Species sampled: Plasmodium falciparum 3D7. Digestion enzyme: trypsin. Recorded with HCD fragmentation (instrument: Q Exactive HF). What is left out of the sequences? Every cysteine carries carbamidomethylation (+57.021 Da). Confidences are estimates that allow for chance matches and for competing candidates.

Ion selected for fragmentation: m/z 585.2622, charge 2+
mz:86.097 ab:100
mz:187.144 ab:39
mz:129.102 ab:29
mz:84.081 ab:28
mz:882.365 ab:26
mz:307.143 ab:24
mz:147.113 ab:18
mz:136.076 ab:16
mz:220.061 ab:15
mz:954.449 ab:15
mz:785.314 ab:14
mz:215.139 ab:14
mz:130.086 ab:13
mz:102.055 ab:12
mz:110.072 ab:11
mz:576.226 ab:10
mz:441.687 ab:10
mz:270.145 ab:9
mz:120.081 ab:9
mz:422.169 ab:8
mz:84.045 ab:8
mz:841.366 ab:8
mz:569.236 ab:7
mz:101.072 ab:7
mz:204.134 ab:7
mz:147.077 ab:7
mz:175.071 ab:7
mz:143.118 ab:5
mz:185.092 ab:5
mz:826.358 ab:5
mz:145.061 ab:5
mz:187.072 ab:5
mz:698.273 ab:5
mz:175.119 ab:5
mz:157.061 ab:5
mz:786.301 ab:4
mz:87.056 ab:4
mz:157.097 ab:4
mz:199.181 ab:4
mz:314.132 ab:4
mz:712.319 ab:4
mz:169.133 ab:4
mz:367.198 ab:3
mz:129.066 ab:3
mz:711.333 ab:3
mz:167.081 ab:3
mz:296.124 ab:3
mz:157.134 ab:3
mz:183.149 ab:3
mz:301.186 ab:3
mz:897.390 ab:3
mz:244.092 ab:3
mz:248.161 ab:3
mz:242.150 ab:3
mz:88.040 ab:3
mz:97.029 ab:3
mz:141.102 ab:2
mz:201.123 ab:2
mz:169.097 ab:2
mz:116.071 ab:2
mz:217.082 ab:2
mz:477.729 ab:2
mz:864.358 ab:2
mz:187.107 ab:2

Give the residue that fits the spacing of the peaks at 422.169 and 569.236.
The difference is 147.067, which corresponds to phenylalanine (F), residue mass 147.068.

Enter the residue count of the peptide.
10 residues.

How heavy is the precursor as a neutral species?
Take the m/z, subtract 1.00728, multiply what remains by 2, and you get 1168.510 Da.

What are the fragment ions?
84.045 imm(E-H2O) | 84.081 imm(K-NH3) | 86.097 imm(L/I) | 88.040 imm(D) | 102.055 imm(E) | 120.081 imm(F) | 129.102 y1-H2O | 130.086 y1-NH3 | 147.077 a2 | 147.113 y1 | 157.061 b2-H2O | 157.097 internal PS-CO | 167.081 internal PS-H2O | 175.071 b2 | 185.092 internal PS | 201.123 internal SL | 217.082 internal SE | 270.145 b3-H2O | 296.124 internal PSE-H2O | 307.143 y2 | 314.132 internal PSE | 367.198 b4-H2O | 422.169 y3 | 441.687 y7++ | 569.236 y4 | 576.226 internal PSEFD | 785.314 y6 | 864.358 y7-H2O | 882.365 y7

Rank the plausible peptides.
SSLPSEFDCK [99%]

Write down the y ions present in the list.
y1, y2, y3, y4, y6 and y7.

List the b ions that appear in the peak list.
b2.

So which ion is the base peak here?
Peak m/z 86.097 -> imm(L/I): the immonium ion of leucine or isoleucine.